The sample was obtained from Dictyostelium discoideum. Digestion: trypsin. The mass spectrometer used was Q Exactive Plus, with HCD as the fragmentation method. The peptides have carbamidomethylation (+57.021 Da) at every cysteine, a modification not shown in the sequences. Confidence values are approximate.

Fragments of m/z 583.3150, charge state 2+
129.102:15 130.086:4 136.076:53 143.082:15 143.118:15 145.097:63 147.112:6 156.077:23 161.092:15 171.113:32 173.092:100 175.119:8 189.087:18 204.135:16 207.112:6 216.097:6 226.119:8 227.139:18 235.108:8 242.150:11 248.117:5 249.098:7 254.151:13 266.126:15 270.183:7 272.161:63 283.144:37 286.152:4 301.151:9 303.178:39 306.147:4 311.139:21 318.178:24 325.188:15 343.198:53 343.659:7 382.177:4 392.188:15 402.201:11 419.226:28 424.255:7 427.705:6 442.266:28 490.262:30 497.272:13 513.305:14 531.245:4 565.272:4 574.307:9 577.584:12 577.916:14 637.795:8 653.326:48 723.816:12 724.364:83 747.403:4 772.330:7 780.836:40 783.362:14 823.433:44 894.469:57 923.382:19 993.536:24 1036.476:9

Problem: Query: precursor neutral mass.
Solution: 1164.615 Da [(m/z − 1.00728) × 2].

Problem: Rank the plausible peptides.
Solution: {"TAVAVAYATNGK": "99%"}

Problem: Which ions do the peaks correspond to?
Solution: 147.11 [y1], 204.14 [y2], 318.18 [y3], 419.23 [y4], 490.26 [y5], 653.33 [y6], 724.36 [y7], 823.43 [y8], 894.47 [y9], 993.54 [y10], 497.27 [y10^2], 173.09 [b2], 272.16 [b3], 343.20 [b4], 442.27 [b5], 513.31 [b6], 747.40 [b8], 129.10 [y1-H2O], 130.09 [y1-NH3], 301.15 [y3-NH3], 402.20 [y4-NH3], 254.15 [b3-H2O], 325.19 [b4-H2O], 424.26 [b5-H2O], 145.10 [a2], 574.31 [prec-H2O^2], 143.12 [int(AV-CO)], 171.11 [int(AV)], 207.11 [int(AY-CO)], 216.10 [int(TN)], 235.11 [int(AY)], 242.15 [int(AVA)], 270.18 [int(VAV)], 306.15 [int(AYA)], 136.08 [immonium Y]

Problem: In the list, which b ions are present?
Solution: b2, b3, b4, b5, b6 and b8.

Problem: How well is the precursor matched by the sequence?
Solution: The calculated m/z is 583.3142, so the error is +1.3 ppm.

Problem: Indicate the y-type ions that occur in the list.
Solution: y1, y2, y3, y4, y5, y6, y7, y8, y9 and y10.